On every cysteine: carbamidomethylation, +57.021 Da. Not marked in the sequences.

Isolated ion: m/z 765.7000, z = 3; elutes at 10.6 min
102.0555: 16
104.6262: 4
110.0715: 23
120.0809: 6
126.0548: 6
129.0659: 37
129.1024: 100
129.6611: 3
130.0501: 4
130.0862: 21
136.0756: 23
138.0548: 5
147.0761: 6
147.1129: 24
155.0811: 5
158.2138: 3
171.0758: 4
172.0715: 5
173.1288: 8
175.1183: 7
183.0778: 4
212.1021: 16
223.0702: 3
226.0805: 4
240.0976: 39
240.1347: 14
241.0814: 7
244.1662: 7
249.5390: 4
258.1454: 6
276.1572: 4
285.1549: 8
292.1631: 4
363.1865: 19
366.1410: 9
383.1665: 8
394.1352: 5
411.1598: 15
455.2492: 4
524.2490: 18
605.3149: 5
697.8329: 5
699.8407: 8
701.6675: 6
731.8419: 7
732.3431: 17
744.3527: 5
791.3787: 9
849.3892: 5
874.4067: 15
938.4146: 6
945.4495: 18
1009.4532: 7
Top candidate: EQGNIYKPNNKAM[Oxidation]ADELSEK (90%)
Calculated mass: 2294.0849 Da
Precursor error: -2.9 ppm
Bond coverage: 8 of 19
Source protein: Caveolin-1 (CAV1, Q03135)
Peak assignments: a1 (102.0555), y1-H2O (129.1024), y1-NH3 (130.0862), imm Y (136.0756), y1 (147.1129), b2-H2O (240.0976), b2-NH3 (241.0814), y2-H2O (258.1454), y2 (276.1572), internal GNI (285.1549), y3 (363.1865), b4-H2O (411.1598), b5-H2O (524.2490), y5 (605.3149), y13²⁺ (731.8419), b13-NH3²⁺ (744.3527), y7 (791.3787), y8 (938.4146), y9-CH4SO (945.4495), y9 (1009.4532)

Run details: The sample comes from Homo sapiens. Sample details: material: primary fibroblasts; treatment: untreated control; extract: cytoplasmic fraction; method: LC-MS/MS data-dependent, Q Exactive, label-free. Protease for the digest: trypsin. The fragmentation method was HCD.